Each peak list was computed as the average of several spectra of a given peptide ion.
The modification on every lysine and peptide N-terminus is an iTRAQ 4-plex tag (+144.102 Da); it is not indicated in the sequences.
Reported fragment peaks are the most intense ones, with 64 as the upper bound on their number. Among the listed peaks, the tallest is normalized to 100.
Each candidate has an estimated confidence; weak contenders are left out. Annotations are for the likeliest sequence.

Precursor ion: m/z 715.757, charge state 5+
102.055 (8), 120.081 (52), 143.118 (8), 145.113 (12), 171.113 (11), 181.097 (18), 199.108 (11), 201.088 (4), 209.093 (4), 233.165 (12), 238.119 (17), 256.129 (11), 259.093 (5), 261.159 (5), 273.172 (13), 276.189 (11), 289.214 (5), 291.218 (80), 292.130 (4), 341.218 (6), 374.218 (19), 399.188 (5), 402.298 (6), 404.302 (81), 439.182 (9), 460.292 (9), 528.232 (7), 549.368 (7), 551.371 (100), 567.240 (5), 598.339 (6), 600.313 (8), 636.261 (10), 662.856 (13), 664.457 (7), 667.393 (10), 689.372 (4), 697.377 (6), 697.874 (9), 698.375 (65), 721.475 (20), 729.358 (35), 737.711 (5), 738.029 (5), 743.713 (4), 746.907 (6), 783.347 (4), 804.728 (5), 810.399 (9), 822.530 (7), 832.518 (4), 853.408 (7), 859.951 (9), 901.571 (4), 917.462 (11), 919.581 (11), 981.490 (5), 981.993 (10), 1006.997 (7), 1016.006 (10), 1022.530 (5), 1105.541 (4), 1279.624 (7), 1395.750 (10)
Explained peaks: 102.055 = imm. E | 120.081 = imm. F | 143.118 = internal GI-CO | 145.113 = tag ion | 171.113 = internal GI | 181.097 = internal TP-H2O | 199.108 = internal TP | 201.088 = internal EA | 233.165 = internal IF-CO | 238.119 = internal PTG-H2O | 256.129 = internal PTG | 259.093 = internal EE | 261.159 = internal IF | 273.172 = b1 | 276.189 = y3++ | 291.218 = y1 | 374.218 = b2 | 399.188 = internal PTAE | 404.302 = y2 | 439.182 = internal PPED | 460.292 = y7++ | 528.232 = internal PTAEE | 551.371 = y3 | 567.240 = internal PPEDQ | 598.339 = b8++ | 600.313 = b4 | 662.856 = b9++ | 664.457 = y4 | 667.393 = internal PPKEA | 689.372 = b10-H2O++ | 698.375 = b10++ | 721.475 = y5 | 729.358 = b5 | 746.907 = b11++ | 822.530 = y6 | 859.951 = b13++ | 901.571 = y7-H2O | 917.462 = b14++ | 919.581 = y7 | 981.490 = b15++ | 981.993 = b15++ isotope | 1016.006 = b16-H3PO4++ | 1279.624 = b21-H3PO4++ | 1395.750 = b10
Shortlist: {"QTPEEPPKEAPPEDQS[Phospho]PTAEEPTGIFLK": "95%"}
Chemical formula: C147[13C]9H245N35[15N]3O55P | Share of listed intensity explained: 87% | Bond coverage: 18 of 27 | Stretches of unproven order: P3-E4, P6-K8, P12-E13, S16-E21

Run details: This one is from Mus musculus. Note that fragmentation was by HCD.